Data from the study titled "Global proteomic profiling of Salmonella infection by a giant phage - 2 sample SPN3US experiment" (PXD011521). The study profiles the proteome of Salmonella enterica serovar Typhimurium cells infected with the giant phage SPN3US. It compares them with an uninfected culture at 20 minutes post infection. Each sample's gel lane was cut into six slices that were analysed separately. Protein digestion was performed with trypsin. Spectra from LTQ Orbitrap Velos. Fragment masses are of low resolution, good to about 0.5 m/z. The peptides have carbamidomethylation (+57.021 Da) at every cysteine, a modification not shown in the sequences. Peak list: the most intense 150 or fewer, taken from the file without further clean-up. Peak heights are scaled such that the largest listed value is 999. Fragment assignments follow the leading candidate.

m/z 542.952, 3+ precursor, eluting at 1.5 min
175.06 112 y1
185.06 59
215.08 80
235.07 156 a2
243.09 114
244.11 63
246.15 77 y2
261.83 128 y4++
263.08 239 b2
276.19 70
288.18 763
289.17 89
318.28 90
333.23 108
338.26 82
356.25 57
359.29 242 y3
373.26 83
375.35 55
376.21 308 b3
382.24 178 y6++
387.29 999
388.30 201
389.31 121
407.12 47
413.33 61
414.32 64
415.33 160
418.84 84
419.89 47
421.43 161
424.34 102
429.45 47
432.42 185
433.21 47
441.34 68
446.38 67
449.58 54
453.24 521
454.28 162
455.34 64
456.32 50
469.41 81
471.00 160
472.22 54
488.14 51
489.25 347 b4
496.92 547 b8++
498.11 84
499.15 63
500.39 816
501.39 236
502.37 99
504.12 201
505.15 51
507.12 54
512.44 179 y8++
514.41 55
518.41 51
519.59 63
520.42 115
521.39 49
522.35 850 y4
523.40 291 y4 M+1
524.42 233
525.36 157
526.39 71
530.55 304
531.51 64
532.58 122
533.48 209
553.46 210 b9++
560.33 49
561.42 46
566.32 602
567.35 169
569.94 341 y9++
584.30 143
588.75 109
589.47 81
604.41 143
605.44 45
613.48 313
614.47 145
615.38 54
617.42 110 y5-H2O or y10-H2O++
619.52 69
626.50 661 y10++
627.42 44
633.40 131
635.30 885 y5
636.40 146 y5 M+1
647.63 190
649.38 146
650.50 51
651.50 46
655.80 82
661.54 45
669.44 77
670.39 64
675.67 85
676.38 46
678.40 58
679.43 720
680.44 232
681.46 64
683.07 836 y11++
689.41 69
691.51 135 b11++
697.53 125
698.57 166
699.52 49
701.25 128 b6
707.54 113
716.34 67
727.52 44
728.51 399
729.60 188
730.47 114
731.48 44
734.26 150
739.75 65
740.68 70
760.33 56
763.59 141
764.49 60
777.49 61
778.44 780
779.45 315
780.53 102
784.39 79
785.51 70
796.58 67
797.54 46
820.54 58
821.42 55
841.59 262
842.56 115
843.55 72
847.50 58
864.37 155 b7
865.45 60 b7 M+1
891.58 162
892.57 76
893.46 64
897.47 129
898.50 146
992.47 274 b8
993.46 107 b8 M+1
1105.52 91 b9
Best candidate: DFIIDPYQIYLAR (0.99)
PTMs: none
Molecular formula: C78H115N17O21
Intensity explained: 31%
Cleavages seen: 11 of 12
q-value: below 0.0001
Observed mass: 1625.834 Da
Order not shown by the fragments: D1-F2